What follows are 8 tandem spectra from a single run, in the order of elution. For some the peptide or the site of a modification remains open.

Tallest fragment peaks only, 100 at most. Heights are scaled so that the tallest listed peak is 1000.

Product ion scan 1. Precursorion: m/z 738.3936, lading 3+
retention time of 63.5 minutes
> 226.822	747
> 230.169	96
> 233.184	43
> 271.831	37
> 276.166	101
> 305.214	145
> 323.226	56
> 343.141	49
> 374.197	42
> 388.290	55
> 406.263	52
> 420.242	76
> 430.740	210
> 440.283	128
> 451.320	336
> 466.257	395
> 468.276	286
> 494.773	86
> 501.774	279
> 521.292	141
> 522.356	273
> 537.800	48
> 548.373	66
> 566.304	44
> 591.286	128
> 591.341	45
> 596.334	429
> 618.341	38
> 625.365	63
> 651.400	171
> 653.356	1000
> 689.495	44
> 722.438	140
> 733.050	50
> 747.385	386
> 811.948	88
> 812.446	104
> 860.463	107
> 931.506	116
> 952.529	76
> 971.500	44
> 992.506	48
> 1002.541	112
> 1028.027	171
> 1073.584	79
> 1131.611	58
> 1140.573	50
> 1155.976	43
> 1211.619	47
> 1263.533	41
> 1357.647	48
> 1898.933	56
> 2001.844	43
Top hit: [TMTpro]-TDPEIAAAGMTEAEAK[TMTpro] - 99%
Peak assignments:
* 747.385 = b4
* 451.320 = y1
* 522.356 = y2
* 651.400 = y3
* 305.214 = whole tag
* 521.292 = b2
* 722.438 = y4
* 931.506 = b6
* 1002.541 = b7
* 860.463 = b5
* 1073.584 = b8
* 952.529 = y6
* 406.263 = b1
* 1211.619 = y9
* 618.341 = b3

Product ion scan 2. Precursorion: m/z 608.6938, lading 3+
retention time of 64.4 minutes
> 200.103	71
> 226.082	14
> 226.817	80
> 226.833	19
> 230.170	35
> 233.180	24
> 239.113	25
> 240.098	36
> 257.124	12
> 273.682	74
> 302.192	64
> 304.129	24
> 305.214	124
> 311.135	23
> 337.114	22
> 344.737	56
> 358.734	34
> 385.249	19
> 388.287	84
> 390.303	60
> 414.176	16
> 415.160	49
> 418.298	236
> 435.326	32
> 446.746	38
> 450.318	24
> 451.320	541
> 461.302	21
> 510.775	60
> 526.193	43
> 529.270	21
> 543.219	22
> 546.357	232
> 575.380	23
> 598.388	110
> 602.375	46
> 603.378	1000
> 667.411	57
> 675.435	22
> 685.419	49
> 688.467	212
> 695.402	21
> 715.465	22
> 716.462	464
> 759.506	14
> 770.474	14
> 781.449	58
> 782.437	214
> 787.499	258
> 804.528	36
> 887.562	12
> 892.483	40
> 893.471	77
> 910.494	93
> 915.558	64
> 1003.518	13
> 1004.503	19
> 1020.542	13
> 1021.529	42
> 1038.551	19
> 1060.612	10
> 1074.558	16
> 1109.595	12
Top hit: [TMTpro]-LQGIAQQNS[Dehydrated]FK[TMTpro] - 70%
Peak assignments:
* 603.378 = b3
* 451.320 = y1
* 716.462 = b4
* 787.499 = b5
* 418.298 = b1
* 546.357 = b2
* 688.467 = a4
* 305.214 = whole tag
* 598.388 = y2
* 200.103 = int(AQ)
* 915.558 = b6
* 390.303 = a1
* 510.775 = y6-NH3++
* 781.449 = y4
* 667.411 = y3
* 892.483 = y5-NH3
* 446.746 = y5-NH3++
* 575.380 = a3
* 770.474 = b5-NH3
* 759.506 = a5
* 1020.542 = y6-NH3
* 257.124 = int(QQ)
* 887.562 = a6

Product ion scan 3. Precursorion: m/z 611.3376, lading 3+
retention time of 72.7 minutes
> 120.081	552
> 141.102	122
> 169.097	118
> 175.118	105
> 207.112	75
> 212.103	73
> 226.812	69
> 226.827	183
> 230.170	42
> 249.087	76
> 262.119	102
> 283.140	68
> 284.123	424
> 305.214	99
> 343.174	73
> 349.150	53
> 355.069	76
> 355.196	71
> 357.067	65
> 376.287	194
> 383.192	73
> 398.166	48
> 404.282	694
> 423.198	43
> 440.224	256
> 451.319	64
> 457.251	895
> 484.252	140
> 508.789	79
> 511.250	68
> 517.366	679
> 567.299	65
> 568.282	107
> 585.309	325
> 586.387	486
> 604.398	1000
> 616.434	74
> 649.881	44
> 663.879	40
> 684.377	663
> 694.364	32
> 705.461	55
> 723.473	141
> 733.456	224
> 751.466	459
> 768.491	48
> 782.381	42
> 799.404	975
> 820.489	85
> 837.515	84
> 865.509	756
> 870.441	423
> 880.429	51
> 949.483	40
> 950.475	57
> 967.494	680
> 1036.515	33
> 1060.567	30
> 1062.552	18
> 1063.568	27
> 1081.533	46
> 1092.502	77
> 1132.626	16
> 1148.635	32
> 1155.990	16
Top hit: [TMTpro]-VLSFNPADVQPNAR - 99%
Peak assignments:
* 604.398 = b3
* 799.404 = y7
* 457.251 = y4
* 865.509 = b5
* 404.282 = b1
* 967.494 = y9
* 517.366 = b2
* 684.377 = y6
* 120.081 = immonium F
* 586.387 = b3-H2O
* 751.466 = b4
* 284.123 = int(PAD)
* 870.441 = y8
* 585.309 = y5
* 440.224 = y4-NH3
* 733.456 = b4-H2O
* 376.287 = a1
* 723.473 = a4
* 484.252 = y9++
* 141.102 = int(PA-CO)
* 169.097 = int(PA)
* 568.282 = y5-NH3
* 175.118 = y1
* 262.119 = int(FN)
* 305.214 = whole tag
* 837.515 = a5
* 343.174 = y3-NH3
* 212.103 = int(NP)
* 383.192 = int(PADV)
* 511.250 = int(PADVQ)
* 283.140 = int(NPA)
* 950.475 = y9-NH3
* 349.150 = int(SFN)
* 398.166 = int(NPAD)
* 1081.533 = y10
* 782.381 = y7-NH3
* 949.483 = y9-H2O
* 1148.635 = b8

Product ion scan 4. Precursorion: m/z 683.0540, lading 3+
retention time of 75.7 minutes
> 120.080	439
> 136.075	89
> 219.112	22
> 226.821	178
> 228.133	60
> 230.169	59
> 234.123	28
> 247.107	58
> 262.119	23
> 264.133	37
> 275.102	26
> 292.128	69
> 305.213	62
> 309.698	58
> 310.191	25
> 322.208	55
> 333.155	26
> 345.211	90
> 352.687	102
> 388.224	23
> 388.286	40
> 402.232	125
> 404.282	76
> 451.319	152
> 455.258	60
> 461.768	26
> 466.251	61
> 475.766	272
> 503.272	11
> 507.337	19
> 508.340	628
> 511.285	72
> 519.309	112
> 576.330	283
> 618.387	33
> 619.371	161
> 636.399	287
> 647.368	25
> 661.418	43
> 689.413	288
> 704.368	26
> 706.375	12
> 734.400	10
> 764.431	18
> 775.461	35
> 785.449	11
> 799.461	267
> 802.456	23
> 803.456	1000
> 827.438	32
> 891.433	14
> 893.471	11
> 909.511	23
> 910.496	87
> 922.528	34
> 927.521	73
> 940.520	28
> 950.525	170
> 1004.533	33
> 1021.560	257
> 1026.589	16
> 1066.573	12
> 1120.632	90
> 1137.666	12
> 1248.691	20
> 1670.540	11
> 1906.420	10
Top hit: [TMTpro]-VDGLNFAVQYQGK[TMTpro] - 99%
Peak assignments:
* 803.456 = b5
* 508.340 = y2
* 120.080 = immonium F
* 689.413 = b4
* 636.399 = y3
* 576.330 = b3
* 799.461 = y4
* 1021.560 = b7
* 950.525 = b6
* 619.371 = y3-NH3
* 451.319 = y1
* 519.309 = b2
* 1120.632 = b8
* 136.075 = immonium Y
* 910.496 = y5-NH3
* 404.282 = b1
* 927.521 = y5
* 292.128 = int(QY)
* 305.213 = whole tag
* 228.133 = int(LN)
* 661.418 = a4
* 264.133 = int(QY-CO)
* 775.461 = a5
* 922.528 = a6
* 1004.533 = b7-NH3
* 618.387 = y3-H2O
* 234.123 = int(NF-CO)
* 333.155 = int(NFA)
* 310.191 = y3-NH3++
* 262.119 = int(NF)
* 219.112 = int(FA)
* 1248.691 = b9
* 1026.589 = y6
* 785.449 = b5-H2O

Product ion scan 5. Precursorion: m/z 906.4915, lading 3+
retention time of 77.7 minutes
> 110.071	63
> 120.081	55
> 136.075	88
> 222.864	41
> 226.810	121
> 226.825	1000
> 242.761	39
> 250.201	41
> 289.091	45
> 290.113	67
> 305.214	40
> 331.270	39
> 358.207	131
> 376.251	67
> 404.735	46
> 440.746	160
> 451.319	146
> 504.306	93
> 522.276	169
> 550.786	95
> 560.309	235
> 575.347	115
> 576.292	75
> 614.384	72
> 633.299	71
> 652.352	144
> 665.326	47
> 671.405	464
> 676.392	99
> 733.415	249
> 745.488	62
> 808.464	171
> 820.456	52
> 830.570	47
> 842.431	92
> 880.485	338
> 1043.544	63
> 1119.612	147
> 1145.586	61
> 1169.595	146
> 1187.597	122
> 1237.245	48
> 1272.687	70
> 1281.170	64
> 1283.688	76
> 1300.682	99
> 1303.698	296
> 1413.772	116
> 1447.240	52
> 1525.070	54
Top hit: [TMTpro]-AQATGFYGSLLPSPDVHGYK[TMTpro] selected as M+1 - 99%
Peak assignments:
* 671.405 = y3
* 880.485 = b6
* 1303.698 = y9
* 733.415 = b5
* 560.309 = y7++
* 808.464 = y4
* 1119.612 = y7
* 1169.595 = b9-H2O
* 451.319 = y1
* 652.352 = y9++
* 1187.597 = b9
* 1413.772 = b11
* 575.347 = b3
* 676.392 = b4
* 1300.682 = b10
* 504.306 = b2
* 136.075 = immonium Y
* 614.384 = y2
* 633.299 = int(PSPDVH)
* 1272.687 = a10
* 376.251 = b1
* 110.071 = immonium H
* 1043.544 = b7
* 120.081 = immonium F
* 404.735 = y4++
* 305.214 = whole tag

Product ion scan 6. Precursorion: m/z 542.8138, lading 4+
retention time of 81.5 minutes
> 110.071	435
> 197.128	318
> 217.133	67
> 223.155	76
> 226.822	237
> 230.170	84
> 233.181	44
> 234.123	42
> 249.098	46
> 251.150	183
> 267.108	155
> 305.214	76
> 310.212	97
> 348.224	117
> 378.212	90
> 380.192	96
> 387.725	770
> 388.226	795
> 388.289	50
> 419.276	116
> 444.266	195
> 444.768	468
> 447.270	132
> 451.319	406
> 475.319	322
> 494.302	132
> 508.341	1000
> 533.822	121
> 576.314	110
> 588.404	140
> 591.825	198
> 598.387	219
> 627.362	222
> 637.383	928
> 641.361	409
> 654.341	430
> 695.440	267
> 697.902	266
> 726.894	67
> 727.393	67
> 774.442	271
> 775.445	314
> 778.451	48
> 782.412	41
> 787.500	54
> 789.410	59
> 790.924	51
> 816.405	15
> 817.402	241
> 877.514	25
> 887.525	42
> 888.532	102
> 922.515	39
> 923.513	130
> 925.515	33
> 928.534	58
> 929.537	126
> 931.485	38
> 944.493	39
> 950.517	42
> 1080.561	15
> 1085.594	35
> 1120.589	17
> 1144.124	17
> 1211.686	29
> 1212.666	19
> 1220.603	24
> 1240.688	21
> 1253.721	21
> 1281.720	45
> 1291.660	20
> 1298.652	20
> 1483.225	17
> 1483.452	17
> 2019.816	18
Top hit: [TMTpro]-LGIQAFEPVLHEGK[TMTpro] with a sodium ion in place of a proton (+21.982 Da); the site is not settled - 90%
Peak assignments:
* 508.341 = y2
* 637.383 = y3
* 387.725 = y4++
* 110.071 = immonium H
* 451.319 = y1
* 475.319 = b2
* 197.128 = int(PV)
* 774.442 = y4
* 444.266 = y5++
* 251.150 = int(LH)
* 267.108 = int(HE)
* 588.404 = b3
* 447.270 = int(PVLH)
* 576.314 = int(PVLHE)
* 310.212 = int(PVL)
* 380.192 = int(LHE)
* 223.155 = int(LH-CO)
* 305.214 = whole tag
* 727.393 = y10++ isotope
* 726.894 = y10++
* 787.500 = b5
* 790.924 = y11++
* 249.098 = int(HE-H2O)
* 1281.720 = b9
* 887.525 = y5
* 782.412 = y11-NH3++
* 1085.594 = b7
* 1253.721 = a9

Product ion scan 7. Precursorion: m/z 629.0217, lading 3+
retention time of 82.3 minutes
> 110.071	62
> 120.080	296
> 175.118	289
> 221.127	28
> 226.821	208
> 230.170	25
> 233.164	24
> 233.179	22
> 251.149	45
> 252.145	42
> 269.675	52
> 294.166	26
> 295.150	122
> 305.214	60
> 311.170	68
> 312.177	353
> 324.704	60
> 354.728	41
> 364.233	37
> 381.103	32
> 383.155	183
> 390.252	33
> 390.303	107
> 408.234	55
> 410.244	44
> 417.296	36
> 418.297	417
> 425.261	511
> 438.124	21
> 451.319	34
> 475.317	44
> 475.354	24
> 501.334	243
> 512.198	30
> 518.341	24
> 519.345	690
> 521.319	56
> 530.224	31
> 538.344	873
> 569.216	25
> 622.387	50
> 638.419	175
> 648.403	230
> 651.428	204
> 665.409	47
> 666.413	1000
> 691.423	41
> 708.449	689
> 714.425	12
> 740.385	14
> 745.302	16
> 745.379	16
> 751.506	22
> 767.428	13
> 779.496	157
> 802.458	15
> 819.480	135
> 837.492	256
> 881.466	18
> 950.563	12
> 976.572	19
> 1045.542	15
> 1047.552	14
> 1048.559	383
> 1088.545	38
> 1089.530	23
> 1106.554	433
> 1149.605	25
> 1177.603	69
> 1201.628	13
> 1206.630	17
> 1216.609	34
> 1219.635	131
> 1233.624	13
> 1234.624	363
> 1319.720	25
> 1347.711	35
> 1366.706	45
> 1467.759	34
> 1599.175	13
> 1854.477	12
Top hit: [TMTpro]-ITFID[Dehydrated]GDEGILLHR - 40% / [TMTpro]-ITFIDGD[Dehydrated]EGILLHR - 40% / [TMTpro]-ITFIDGDE[Dehydrated]GILLHR - 10%
Peak assignments (first sequence):
* 666.413 = b3
* 538.344 = y4
* 519.345 = b2
* 708.449 = y6
* 425.261 = y3
* 1106.554 = y10
* 418.297 = b1
* 1048.559 = b7
* 1234.624 = b9
* 312.177 = y2
* 120.080 = immonium F
* 175.118 = y1
* 837.492 = y7
* 501.334 = b2-H2O
* 648.403 = b3-H2O
* 651.428 = y5
* 383.155 = int(ID[Dehydrated]GD)
* 638.419 = a3
* 779.496 = b4
* 819.480 = y7-H2O
* 1219.635 = y11
* 295.150 = y2-NH3
* 390.303 = a1
* 1177.603 = b8
* 110.071 = immonium H
* 305.214 = whole tag
* 521.319 = y4-NH3
* 408.234 = y3-NH3
* 269.675 = y4++
* 251.149 = int(LH)
* 1366.706 = y12
* 410.244 = y7-H2O++
* 354.728 = y6++
* 691.423 = y6-NH3
* 1088.545 = y10-H2O
* 364.233 = int(LLH)
* 1347.711 = b10
* 1467.759 = y13
* 1216.609 = b9-H2O
* 294.166 = y2-H2O
* 1149.605 = a8
* 1319.720 = a10
* 1089.530 = y10-NH3
* 751.506 = a4
* 1206.630 = a9
* 1201.628 = y11-H2O

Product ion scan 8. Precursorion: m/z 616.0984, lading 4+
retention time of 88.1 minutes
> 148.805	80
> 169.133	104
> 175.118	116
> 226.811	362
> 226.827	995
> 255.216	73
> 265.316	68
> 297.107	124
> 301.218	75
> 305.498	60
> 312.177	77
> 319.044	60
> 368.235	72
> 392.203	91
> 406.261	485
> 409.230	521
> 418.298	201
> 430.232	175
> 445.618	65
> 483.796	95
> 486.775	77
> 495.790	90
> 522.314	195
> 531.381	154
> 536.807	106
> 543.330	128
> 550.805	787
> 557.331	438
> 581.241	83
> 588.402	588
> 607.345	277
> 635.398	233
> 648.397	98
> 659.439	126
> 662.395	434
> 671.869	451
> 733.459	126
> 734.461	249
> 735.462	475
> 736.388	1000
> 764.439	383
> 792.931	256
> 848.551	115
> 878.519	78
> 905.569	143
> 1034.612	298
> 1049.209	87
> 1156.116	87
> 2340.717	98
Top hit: [TMTpro]-TNTHTLQIEEILELLPHR - 99%
Peak assignments:
* 736.388 = b10++
* 550.805 = b7++
* 409.230 = y3
* 406.261 = b1
* 671.869 = b9++
* 764.439 = y6
* 607.345 = b8++
* 792.931 = b11++
* 635.398 = y5
* 522.314 = y4
* 430.232 = b5++
* 175.118 = y1
* 392.203 = y3-NH3
* 486.775 = b6++
* 312.177 = y2

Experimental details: Proteolysis: trypsin. Spectrometer: Orbitrap Fusion Lumos.